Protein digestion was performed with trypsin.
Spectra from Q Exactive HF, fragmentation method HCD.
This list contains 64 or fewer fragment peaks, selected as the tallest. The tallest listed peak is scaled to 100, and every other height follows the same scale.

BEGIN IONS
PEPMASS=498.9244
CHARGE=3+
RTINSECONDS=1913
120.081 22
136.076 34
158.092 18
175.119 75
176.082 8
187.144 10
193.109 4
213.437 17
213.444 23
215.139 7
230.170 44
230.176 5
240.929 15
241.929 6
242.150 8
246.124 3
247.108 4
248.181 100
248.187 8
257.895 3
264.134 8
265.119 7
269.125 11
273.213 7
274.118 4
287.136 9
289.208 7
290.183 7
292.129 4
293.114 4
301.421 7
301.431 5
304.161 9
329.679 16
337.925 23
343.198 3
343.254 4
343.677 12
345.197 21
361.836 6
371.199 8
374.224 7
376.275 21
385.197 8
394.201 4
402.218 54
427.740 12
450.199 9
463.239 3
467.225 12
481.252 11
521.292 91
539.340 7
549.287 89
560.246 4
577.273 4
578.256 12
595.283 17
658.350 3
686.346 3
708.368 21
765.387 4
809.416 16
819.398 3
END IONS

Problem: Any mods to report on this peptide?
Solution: Yes, the peptide is modified: a TMT 6/10/11-plex tag on the N-terminus and deamidation on Q9.

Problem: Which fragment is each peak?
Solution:
m/z 120.08: immonium F
m/z 136.08: immonium Y
m/z 158.09: y1-NH3
m/z 175.12: y1
m/z 187.14: TL-CO internal
m/z 215.14: TL internal
m/z 230.17: whole tag
m/z 242.15: LQ internal
m/z 264.13: QY-CO internal
m/z 265.12: YQ[Deamidated]-CO internal
m/z 287.14: y2-NH3
m/z 292.13: QY internal
m/z 293.11: YQ[Deamidated] internal
m/z 304.16: y2
m/z 343.20: TLQ internal
m/z 343.68: b4++
m/z 345.20: b1
m/z 374.22: a2
m/z 385.20: b5-H2O++
m/z 394.20: b5++
m/z 402.22: b2
m/z 450.20: y3-NH3
m/z 467.23: y3
m/z 521.29: a3
m/z 549.29: b3
m/z 577.27: y4-H2O
m/z 578.26: y4-NH3
m/z 595.28: y4
m/z 658.35: a4
m/z 686.35: b4
m/z 708.37: y5
m/z 809.42: y6

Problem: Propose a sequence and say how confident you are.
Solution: {"[TMT6plex]-DGFHTLQYQ[Deamidated]R": "99%"}

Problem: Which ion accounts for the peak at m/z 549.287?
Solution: The signal at m/z 549.287 is annotated b3: the first 3 residues (DGF), charge 1+.